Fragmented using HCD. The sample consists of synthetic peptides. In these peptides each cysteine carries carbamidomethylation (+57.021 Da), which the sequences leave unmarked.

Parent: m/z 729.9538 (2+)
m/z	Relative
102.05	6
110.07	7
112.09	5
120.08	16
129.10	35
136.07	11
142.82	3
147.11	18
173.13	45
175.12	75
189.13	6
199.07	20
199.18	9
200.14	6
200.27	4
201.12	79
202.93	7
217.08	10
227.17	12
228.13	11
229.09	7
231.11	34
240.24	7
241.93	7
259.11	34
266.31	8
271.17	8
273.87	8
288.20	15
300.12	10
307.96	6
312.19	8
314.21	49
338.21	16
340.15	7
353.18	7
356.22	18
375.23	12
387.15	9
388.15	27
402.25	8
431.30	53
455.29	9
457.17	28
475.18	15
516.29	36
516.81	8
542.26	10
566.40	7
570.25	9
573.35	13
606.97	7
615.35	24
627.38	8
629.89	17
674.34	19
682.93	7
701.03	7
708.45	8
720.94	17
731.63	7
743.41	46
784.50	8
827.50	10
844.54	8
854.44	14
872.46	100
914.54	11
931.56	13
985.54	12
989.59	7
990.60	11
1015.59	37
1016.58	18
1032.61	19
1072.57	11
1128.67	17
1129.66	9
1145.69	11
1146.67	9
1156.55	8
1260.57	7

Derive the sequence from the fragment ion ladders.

The neutral mass of the precursor (m/z 729.9538, 2+) is 1457.893 Da.

y series read C-terminus first; origin at water plus a proton (19.018):
y1 175.12: +156.10 = R
y2 288.20: +113.08 = L/I
y(n) 844.54: +556.34 = an unread stretch
y(n) 931.56: +87.02 = S
y(n) 1032.61: +101.05 = T
y(n) 1145.69: +113.08 = L/I
MH+ minus the last y ion: 313.21 = an unread stretch

Starting from a proton (1.007), the b series reads from the N-terminus:
b2 201.12: +200.11 = possibly L/I + S, or T + V
b3 314.21: +113.09 = L/I
b(n) 914.54: +600.33 = an unread stretch
b(n) 1015.59: +101.05 = T
Taking water and the last b ion from MH+ leaves 425.30 = an unread stretch

b 914.54 plus y 844.54 differs from the neutral mass plus two protons by 299.17 = possibly L/I + W
b 1015.59 plus y 288.20 differs from the neutral mass plus two protons by 156.12 = R

Sequence with mass gaps: <200.11>LLTS<299.17>TRLR. I and L are not distinguished.

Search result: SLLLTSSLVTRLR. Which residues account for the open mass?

Gap 200.11 -> SL (200.116)
Gap 299.17 -> SLV (299.185)
Total: 1457.893 Da calculated, 1457.893 Da from the precursor.

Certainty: 0.99
Fragment ions: Imm-R-NH3 (112.09), a2 (173.13), y1 (175.12), b2 (201.12), y2-NH3 (271.17), y2 (288.20), b3 (314.21), y9++ (516.81), y10++ (573.35), y5-NH3 (627.38), y11++ (629.89), prec-H2O++ (720.94), y7-NH3 (827.50), y7 (844.54), b9 (914.54), y8 (931.56), b10 (1015.59), y9 (1032.61), y10-NH3 (1128.67), y10 (1145.69)